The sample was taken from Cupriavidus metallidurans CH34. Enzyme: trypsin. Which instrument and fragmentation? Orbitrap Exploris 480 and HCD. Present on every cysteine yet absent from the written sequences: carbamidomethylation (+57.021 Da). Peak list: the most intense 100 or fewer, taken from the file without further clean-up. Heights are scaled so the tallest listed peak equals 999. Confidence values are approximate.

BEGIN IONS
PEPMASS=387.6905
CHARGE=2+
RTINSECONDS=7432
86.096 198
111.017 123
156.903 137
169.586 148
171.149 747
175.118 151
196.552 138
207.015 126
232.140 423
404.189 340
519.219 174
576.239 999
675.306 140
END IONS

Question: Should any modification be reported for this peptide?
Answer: No modifications to list.

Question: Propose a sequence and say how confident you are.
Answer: VVGDGDGR (firm)

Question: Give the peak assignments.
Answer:
mz,ion
175.12,y1 +R
232.14,y2 +G
404.19,y4 +GD
519.22,y5 +D
576.24,y6 +G
675.31,y7 +V
171.15,a2

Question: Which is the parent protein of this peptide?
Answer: Small ribosomal subunit protein uS5 (rpsE, Q1LI54), residues 44 to 51.

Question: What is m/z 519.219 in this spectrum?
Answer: The peak at m/z 519.219 belongs to y5, i.e. the last 5 residues (DGDGR), charge 1+.